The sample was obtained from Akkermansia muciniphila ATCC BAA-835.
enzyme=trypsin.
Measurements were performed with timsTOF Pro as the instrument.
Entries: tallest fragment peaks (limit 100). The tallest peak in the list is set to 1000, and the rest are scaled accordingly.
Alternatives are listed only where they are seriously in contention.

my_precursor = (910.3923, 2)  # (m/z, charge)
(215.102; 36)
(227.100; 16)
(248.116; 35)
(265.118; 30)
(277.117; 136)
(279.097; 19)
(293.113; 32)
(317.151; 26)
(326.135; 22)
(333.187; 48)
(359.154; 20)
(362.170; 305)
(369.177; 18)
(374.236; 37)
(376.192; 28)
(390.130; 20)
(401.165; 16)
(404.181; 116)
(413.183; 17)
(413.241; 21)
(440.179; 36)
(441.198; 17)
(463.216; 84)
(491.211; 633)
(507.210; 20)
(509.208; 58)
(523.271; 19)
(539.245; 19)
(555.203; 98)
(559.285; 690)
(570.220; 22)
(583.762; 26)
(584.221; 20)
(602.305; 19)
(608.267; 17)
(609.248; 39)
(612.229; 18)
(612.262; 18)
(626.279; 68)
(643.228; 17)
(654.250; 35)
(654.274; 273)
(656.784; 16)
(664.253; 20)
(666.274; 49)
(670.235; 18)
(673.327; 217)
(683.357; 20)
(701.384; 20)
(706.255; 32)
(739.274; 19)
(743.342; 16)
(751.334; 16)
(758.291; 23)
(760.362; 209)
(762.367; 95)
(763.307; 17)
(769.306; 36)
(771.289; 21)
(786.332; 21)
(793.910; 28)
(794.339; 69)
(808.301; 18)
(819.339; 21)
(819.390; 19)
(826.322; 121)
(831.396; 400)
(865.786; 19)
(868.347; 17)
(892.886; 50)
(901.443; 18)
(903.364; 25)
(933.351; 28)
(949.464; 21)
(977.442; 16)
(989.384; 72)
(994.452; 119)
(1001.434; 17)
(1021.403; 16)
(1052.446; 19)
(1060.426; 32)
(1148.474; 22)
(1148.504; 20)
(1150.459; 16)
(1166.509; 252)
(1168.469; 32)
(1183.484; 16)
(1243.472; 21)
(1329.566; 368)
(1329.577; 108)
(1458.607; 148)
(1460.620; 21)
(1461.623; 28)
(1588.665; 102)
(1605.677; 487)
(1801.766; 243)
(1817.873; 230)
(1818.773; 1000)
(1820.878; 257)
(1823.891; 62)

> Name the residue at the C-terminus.
It is lysine (K).

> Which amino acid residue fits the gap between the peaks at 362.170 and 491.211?
The separation is 129.041, consistent with glutamate (E) at residue mass 129.043.

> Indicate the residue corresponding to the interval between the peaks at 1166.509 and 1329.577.
gap=163.068; residue=tyrosine (Y); residue mass=163.063

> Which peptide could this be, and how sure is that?
DVFEYN(deam)GYASNPEWK (confidence 98%)

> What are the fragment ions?
215.102 = b2; 227.100 = internal-PE; 265.118 = internal-EY-CO; 277.117 = internal-FE; 279.097 = internal-YN(deam); 293.113 = internal-EY; 333.187 = y2; 362.170 = b3; 413.183 = internal-PEW; 440.179 = internal-FEY; 463.216 = a4; 491.211 = b4; 539.245 = internal-VFEY; 555.203 = internal-FEYN(deam); 559.285 = y4; 583.762 = y10^2; 626.279 = a5; 654.274 = b5; 673.327 = y5; 743.342 = y6-NH3; 760.362 = y6; 769.306 = b6; 794.339 = y13-H2O^2; 826.322 = b7; 831.396 = y7; 977.442 = y8-NH3; 989.384 = b8; 994.452 = y8; 1060.426 = b9; 1148.504 = y10-H2O; 1166.509 = y10; 1243.472 = b11-H2O; 1329.577 = y11; 1458.607 = y12; 1588.665 = y13-NH3; 1605.677 = y13

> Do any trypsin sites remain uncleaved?
No, none.

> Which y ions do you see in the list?
y2, y4, y5, y6, y7, y8, y10, y11, y12 and y13.

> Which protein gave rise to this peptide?
Sulfatase (Amuc_0451, B2UNH7), residues 191 to 205.